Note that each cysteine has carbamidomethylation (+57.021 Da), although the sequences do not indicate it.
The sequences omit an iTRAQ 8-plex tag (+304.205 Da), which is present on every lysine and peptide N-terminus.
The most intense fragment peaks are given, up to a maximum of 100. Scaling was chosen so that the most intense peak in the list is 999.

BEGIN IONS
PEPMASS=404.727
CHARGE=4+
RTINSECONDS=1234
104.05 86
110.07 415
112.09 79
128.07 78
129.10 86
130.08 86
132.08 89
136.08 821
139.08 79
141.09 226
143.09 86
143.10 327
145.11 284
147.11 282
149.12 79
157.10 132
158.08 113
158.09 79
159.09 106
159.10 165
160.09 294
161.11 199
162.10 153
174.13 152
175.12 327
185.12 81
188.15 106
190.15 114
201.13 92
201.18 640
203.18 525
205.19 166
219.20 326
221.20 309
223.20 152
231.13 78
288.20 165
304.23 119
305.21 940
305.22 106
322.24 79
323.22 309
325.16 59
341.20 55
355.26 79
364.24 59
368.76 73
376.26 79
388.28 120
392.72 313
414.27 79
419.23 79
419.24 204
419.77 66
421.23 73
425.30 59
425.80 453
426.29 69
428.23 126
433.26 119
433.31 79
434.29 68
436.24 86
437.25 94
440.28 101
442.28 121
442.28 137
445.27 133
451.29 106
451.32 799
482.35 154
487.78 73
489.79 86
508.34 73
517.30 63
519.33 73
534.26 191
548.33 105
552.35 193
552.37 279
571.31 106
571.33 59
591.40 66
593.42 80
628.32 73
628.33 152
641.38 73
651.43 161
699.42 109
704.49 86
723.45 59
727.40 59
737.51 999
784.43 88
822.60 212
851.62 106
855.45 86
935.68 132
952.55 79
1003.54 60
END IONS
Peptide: HEGVGAFYK (confidence 90%)
PTMs: only the fixed ones
Chemical formula: C61[13C]14H114N18[15N]2O19
Theoretical neutral mass: 1614.8980 Da
Backbone bonds with an ion: 7 of 8
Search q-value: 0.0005
Protein's organism: Felis catus
Order taken from the database: F7-Y8
Matched peaks: y1 (451.32) | b1 (442.28) | b2 (571.31) | b3 (628.33) | b4 (727.40) | b5 (784.43) | b5 2+ (392.72) | b6 (855.45) | b6 2+ (428.23) | y1-H2O (433.31) | y1-NH3 (434.29) | b6-H2O 2+ (419.23) | a1 (414.27) | immonium H (110.07) | immonium Y (136.08)

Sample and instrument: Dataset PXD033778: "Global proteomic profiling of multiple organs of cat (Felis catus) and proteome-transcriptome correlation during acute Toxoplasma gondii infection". Sampled organism(s): Felis catus. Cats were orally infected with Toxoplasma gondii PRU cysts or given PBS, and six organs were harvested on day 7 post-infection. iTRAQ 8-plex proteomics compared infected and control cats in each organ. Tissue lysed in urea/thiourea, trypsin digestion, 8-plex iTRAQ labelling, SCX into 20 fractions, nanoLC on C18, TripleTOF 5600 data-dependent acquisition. Experimental condition: time: 7 days post-infection. The proteins had been digested by trypsin. Acquisition was done on TripleTOF 5600.